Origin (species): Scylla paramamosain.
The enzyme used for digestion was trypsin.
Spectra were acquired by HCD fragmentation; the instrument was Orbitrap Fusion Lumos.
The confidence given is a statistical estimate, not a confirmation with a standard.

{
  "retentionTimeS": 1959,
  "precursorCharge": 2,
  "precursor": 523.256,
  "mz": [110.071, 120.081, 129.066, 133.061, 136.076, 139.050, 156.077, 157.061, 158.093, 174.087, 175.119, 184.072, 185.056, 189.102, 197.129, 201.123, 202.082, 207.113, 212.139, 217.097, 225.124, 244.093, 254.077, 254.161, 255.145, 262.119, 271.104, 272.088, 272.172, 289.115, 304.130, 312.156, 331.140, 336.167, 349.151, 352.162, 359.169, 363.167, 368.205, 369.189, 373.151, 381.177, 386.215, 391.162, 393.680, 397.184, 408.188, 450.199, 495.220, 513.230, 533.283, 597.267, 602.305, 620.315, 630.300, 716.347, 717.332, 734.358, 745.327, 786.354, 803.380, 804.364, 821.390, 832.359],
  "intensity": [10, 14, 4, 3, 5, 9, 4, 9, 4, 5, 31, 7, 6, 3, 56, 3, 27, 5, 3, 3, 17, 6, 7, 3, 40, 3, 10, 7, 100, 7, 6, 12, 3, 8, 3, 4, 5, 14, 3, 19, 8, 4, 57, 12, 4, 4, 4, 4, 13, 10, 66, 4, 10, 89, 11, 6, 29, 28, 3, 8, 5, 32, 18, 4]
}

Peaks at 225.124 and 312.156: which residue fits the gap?
A gap of 87.032 fits serine (S), residue mass 87.032.

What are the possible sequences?
(-17.03)-QLSNSFNPR
Confidence: 0.99

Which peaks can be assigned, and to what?
272.172 = y2+ | 620.315 = y5+ | 533.283 = y4+ | 386.215 = y3+ | 197.129 = a2+ | 255.145 = y2-NH3+ | 804.364 = y7-NH3+ | 175.119 = y1+ | 717.332 = y6-NH3+ | 734.358 = y6+ | 202.082 = int SN | 369.189 = y3-NH3+ | 821.390 = y7+ | 225.124 = b2+ | 120.081 = imm. F | 495.220 = b5-H2O+ | 312.156 = b3+ | 602.305 = y5-H2O+ | 513.230 = b5+ | 271.104 = int SNS-H2O | 289.115 = int SNS | 184.072 = int SN-H2O | 716.347 = y6-H2O+ | 174.087 = int SN-CO | 207.113 = b2-H2O+ | 803.380 = y7-H2O+ | 359.169 = y6-NH3++ | 408.188 = b4-H2O+ | 158.093 = y1-NH3+ | 254.161 = y2-H2O+ | 331.140 = int NSF-H2O | 368.205 = y3-H2O+ | 262.119 = int FN | 201.123 = int LS | 349.151 = int NSF

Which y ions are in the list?
y1, y2, y3, y4, y5, y6 and y7.

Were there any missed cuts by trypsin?
Count: 0.

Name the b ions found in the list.
b2, b3 and b5.